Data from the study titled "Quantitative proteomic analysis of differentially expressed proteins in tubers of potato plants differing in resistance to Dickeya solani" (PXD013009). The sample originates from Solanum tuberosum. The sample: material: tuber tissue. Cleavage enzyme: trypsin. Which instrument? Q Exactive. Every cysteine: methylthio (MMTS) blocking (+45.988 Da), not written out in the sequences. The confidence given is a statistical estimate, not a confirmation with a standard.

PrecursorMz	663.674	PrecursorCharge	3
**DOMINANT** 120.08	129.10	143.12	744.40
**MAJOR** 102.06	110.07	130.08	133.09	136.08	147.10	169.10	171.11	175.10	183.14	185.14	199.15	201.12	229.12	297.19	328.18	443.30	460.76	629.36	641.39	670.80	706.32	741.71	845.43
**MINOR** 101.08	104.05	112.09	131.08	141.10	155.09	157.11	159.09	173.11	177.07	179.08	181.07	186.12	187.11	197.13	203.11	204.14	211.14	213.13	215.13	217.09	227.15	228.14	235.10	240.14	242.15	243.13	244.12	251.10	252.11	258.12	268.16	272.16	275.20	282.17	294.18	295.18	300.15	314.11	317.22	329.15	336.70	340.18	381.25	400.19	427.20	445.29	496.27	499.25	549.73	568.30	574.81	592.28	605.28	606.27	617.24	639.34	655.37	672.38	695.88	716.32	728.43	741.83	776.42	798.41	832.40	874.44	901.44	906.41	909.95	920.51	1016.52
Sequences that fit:
  GLESDPIEIDFTPPFRR, 99%
Modifications: none | Calculated mass: 1988.0003 Da | Explained intensity: 31%
Ions assigned:
102.06,imm(E)
112.09,imm(R-NH3)
120.08,imm(F)
143.12,a2
171.11,b2
272.16,a3
328.18,y5-NH3²⁺
336.70,y5²⁺
340.18,int. PIE
460.76,y7²⁺
568.30,int. PIEID
574.81,y9²⁺
639.34,y10²⁺
655.37,y5-NH3
695.88,y11²⁺
744.40,y12²⁺
845.43,y14²⁺
901.44,y15-NH3²⁺
909.95,y15²⁺
920.51,y7